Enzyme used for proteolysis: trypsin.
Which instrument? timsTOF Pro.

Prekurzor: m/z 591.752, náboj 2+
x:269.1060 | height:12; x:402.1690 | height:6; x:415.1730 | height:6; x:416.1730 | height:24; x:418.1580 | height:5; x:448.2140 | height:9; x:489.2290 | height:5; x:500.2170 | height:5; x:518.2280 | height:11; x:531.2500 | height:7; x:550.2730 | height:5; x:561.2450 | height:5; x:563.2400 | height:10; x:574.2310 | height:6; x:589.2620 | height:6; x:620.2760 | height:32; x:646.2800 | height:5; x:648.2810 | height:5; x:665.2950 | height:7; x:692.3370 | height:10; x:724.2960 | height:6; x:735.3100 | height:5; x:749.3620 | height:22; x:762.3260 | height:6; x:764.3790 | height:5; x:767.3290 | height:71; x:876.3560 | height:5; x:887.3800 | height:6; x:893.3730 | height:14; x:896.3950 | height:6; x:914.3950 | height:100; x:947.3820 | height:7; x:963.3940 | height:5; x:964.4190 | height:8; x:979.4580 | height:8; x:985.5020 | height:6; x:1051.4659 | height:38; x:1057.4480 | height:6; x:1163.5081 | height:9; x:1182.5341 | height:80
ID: MHFFGDSEGR - 99%
Intensity explained: 45%; Backbone bonds with an ion: 5 of 9; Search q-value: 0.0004; Observed mass: 1181.489 Da; Order not shown by the fragments: G5-D6, S7-R10
Fragment annotation:
x:269.1060 | height:12 | ion:b2; x:402.1690 | height:6 | ion:?; x:415.1730 | height:6 | ion:?; x:416.1730 | height:24 | ion:b3; x:418.1580 | height:5 | ion:?; x:448.2140 | height:9 | ion:y4; x:489.2290 | height:5 | ion:?; x:500.2170 | height:5 | ion:?; x:518.2280 | height:11 | ion:?; x:531.2500 | height:7 | ion:?; x:550.2730 | height:5 | ion:?; x:561.2450 | height:5 | ion:?; x:563.2400 | height:10 | ion:b4; x:574.2310 | height:6 | ion:?; x:589.2620 | height:6 | ion:?; x:620.2760 | height:32 | ion:?; x:646.2800 | height:5 | ion:?; x:648.2810 | height:5 | ion:?; x:665.2950 | height:7 | ion:?; x:692.3370 | height:10 | ion:?; x:724.2960 | height:6 | ion:?; x:735.3100 | height:5 | ion:?; x:749.3620 | height:22 | ion:?; x:762.3260 | height:6 | ion:?; x:764.3790 | height:5 | ion:?; x:767.3290 | height:71 | ion:y7; x:876.3560 | height:5 | ion:?; x:887.3800 | height:6 | ion:?; x:893.3730 | height:14 | ion:?; x:896.3950 | height:6 | ion:y8-H2O; x:914.3950 | height:100 | ion:y8; x:947.3820 | height:7 | ion:?; x:963.3940 | height:5 | ion:?; x:964.4190 | height:8 | ion:?; x:979.4580 | height:8 | ion:?; x:985.5020 | height:6 | ion:?; x:1051.4659 | height:38 | ion:y9; x:1057.4480 | height:6 | ion:?; x:1163.5081 | height:9 | ion:?; x:1182.5341 | height:80 | ion:?